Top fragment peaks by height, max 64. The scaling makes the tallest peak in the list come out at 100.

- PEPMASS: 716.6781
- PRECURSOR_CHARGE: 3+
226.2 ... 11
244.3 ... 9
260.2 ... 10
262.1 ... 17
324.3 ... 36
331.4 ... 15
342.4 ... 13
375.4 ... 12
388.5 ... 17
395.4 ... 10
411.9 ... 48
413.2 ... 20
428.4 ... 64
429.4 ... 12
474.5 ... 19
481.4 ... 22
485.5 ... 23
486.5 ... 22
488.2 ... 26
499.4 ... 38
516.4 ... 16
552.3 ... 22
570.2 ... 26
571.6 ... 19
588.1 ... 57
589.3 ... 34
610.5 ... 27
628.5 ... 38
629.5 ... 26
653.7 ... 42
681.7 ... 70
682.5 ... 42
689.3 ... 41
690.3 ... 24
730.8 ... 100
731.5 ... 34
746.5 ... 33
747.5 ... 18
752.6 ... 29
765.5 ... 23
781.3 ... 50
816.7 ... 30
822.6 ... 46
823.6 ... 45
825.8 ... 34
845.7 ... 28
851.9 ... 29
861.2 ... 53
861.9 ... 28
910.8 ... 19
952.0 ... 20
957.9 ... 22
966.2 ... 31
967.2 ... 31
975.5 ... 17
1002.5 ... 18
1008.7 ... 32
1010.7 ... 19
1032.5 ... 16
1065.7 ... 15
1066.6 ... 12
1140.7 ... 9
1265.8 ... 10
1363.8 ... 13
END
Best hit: ASGDKETPPAEGE(+57.02)GHEAPIAK (prob. 40%); alternatively ASGDKETPPAE(+57.02)GEGHEAPIAK (prob. 25%)
Observed mass: 2147.012 Da
Matched peaks under the best match: y3 +IAK (331.4) | y4 +P (428.4) | y5 +A (499.4) | y6 +E (628.5) | y7 +H (765.5) | y8 +G (822.6) | y8^2 (411.9) | y9 +E(+57.02) (1008.7) | y10 +G (1065.7) | y12 +AE (1265.8) | y13^2 +P (681.7) | y14^2 +P (730.8) | y15^2 +T (781.3) | y16^2 +E (845.7) | b7 (689.3) | b12 (1140.7) | b16^2 (825.8) | b17^2 +A (861.2) | b19^2 +PI (966.2) | y5-H2O (481.4) | y6-H2O (610.5) | y4 isotope (429.4) | b7 isotope (690.3) | y10 isotope (1066.6)

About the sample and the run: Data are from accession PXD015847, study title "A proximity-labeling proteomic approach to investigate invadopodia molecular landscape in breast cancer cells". The biological material was derived from Homo sapiens. Sample conditions: strain: MDA-MB-231; material: cells; extract: avidin pulldown of biotinylated proteins. Digestion enzyme: trypsin. The spectra were recorded on LTQ Orbitrap Velos. Fragment m/z values are accurate only to about 0.5.